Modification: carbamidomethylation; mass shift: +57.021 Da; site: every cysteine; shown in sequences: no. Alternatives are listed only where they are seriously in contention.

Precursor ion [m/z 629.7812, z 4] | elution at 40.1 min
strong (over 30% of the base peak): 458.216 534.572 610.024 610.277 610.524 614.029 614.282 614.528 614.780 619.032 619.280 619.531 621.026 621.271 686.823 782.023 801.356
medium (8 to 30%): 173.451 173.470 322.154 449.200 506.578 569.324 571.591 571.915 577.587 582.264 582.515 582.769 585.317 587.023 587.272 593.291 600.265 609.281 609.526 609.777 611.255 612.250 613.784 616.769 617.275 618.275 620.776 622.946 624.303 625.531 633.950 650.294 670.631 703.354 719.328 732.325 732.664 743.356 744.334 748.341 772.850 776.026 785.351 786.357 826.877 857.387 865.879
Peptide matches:
1) [+43.0058]-ETSKEPAEGGDGSHRLGDAQEM[+15.9949]R - 50%
2) ETSK[+43.0058]EPAEGGDGSHRLGDAQEM[+15.9949]R - 15%
Assignments (best match): 322.154 y2 | 449.200 b8-H2O++ | 458.216 y12+++ | 534.572 y15+++ | 577.587 y16+++ | 600.265 b5-H2O | 613.784 parent-CH4SO++++ | 614.029 parent-CH4SO++++ iso1 | 614.282 parent-CH4SO++++ iso2 | 614.528 parent-CH4SO++++ iso3 | 618.275 b5 | 622.946 b18+++ | 625.531 parent-NH3++++ | 650.294 y5 | 686.823 y12++ | 719.328 y20+++ | 732.325 b21+++ | 732.664 b21+++ iso1 | 744.334 y13++ | 748.341 y21+++ | 772.850 y14++ | 782.023 y22+++ | 786.357 b7 | 801.356 y15++ | 865.879 y16++

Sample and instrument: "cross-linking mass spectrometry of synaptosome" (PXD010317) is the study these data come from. Species of origin: Mus musculus. Cross-linking mass spectrometry with the MS-cleavable cross-linker DSSO was used to map protein-protein interactions and complex architecture in synaptosome and microsome fractions from mouse hippocampus and cerebellum. Each preparation was fractionated by strong cation exchange and the later, higher-charged fractions were analysed by LC-MS. Conditions of this sample: run type: fraction series; strain: C57BL/6; material: hippocampus; extract: synaptosome fraction; treatment: DSSO cross-linking; fraction: SCX fraction 17. The sample was digested using trypsin. Mass spectrometer: LTQ Orbitrap Elite. Fragmentation method: CID.